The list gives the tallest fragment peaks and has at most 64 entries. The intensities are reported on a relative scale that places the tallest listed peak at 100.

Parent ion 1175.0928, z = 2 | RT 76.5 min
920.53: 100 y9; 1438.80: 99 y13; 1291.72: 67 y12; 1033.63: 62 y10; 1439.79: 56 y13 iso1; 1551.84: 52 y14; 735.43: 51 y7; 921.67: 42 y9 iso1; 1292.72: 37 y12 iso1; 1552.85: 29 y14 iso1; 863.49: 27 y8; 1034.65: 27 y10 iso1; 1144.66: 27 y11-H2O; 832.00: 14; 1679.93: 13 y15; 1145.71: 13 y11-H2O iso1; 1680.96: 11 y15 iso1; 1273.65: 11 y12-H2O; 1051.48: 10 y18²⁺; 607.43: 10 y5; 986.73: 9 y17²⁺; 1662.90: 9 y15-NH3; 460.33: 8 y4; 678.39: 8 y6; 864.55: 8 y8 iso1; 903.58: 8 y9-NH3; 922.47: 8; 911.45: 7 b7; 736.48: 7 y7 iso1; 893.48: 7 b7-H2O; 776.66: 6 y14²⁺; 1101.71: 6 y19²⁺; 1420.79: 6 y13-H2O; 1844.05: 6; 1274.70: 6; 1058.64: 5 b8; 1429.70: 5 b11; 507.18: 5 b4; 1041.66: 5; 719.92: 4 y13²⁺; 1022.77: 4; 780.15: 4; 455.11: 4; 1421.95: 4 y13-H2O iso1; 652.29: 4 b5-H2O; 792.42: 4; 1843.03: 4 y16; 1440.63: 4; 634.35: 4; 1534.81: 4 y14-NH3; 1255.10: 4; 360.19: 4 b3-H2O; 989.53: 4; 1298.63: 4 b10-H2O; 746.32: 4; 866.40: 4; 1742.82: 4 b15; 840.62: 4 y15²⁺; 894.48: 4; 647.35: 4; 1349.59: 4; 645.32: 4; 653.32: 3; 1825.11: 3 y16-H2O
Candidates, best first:
* FTEEYQLFEELGKGAFSVVR: secure
Mods: none; Calculated mass: 2348.1689 Da; Precursor error: +0.9 ppm; Stretches of unproven order: S17-R20

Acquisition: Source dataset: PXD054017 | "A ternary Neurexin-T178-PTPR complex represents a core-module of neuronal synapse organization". The study's record names Mus musculus and Rattus norvegicus. Protease for the digest: trypsin. Low-resolution MS/MS; allow 0.5 m/z on fragment masses.